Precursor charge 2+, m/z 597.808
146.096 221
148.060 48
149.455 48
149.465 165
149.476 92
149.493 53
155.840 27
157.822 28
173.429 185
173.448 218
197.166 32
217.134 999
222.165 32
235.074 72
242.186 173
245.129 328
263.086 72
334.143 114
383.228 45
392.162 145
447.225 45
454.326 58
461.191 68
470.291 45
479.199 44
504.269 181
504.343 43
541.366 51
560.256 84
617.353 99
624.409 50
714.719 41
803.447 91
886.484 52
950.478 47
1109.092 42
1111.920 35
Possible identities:
#1 [Delta:H(2)C(2)]-AFM[Oxidation]SVLKLDE [0.90]
Mods: an acetaldehyde adduct on the N-terminus and oxidation on M3 | Explained intensity: 64% | Bonds covered: 7 of 9 | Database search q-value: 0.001 | Organism: Clostridioides difficile
Assignments:
146.096 221 ?
148.060 48 y1
149.455 48 ?
149.465 165 ?
149.476 92 ?
149.493 53 ?
155.840 27 ?
157.822 28 ?
173.429 185 ?
173.448 218 ?
197.166 32 ?
217.134 999 a2
222.165 32 ?
235.074 72 int. M[Oxidation]S
242.186 173 int. LK
245.129 328 b2
263.086 72 y2
334.143 114 int. M[Oxidation]SV
383.228 45 ?
392.162 145 b3
447.225 45 int. M[Oxidation]SVL
454.326 58 ?
461.191 68 b4-H2O
470.291 45 ?
479.199 44 b4
504.269 181 y4
504.343 43 ?
541.366 51 ?
560.256 84 b5-H2O
617.353 99 y5
624.409 50 ?
714.719 41 ?
803.447 91 y7
886.484 52 y8-CH4SO
950.478 47 y8
1109.092 42 ?
1111.920 35 ?

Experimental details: Sample from Clostridioides difficile 630. Sample conditions: strain: 630; material: cell lysate; extract: RNA-bait pull-down eluate (streptavidin beads). Protease: trypsin. Measured on Orbitrap Fusion (HCD).